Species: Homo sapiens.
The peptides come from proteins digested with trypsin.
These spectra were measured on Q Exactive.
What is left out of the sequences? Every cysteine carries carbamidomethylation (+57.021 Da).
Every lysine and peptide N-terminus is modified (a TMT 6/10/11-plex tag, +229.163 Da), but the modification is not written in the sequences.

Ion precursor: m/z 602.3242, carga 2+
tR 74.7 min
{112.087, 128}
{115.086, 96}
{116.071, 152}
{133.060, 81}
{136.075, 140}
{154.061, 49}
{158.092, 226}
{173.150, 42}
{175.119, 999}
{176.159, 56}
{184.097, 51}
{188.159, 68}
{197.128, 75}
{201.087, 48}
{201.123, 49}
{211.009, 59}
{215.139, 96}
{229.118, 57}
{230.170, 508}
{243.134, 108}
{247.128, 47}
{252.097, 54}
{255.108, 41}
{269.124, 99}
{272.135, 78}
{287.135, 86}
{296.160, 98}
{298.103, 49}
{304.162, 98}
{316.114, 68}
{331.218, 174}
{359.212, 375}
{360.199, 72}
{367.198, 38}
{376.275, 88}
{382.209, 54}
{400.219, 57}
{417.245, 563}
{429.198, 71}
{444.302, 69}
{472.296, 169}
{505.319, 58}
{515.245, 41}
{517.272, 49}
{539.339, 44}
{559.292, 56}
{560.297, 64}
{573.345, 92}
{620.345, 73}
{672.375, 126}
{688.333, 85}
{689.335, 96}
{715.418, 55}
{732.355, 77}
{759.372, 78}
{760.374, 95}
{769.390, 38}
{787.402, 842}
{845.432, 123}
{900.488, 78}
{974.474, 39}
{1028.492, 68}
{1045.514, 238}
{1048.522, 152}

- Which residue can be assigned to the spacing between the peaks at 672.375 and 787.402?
  With a residue mass of 115.027, aspartate (D) matches the gap of 115.027.

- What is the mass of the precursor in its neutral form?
  The m/z less the proton mass (1.00728), all multiplied by 2, is 1202.634 Da.

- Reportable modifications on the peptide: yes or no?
  No, none to report.

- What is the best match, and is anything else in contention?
  EIEADLER
Confidence: secure

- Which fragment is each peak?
  112.087 imm R-NH3; 158.092 y1-NH3; 175.119 y1; 201.087 int. EA; 201.123 int. DL-CO; 215.139 int. IE-CO; 229.118 int. DL; 230.170 cleaved tag; 243.134 int. IE; 287.135 y2-NH3; 298.103 int. EAD-H2O; 304.162 y2; 316.114 int. EAD; 331.218 a1; 359.212 b1; 400.219 y3-NH3; 417.245 y3; 429.198 int. IEAD; 444.302 a2; 472.296 b2; 515.245 y4-NH3; 573.345 a3; 672.375 b4; 732.355 y6; 769.390 b5-H2O; 787.402 b5; 845.432 y7; 900.488 b6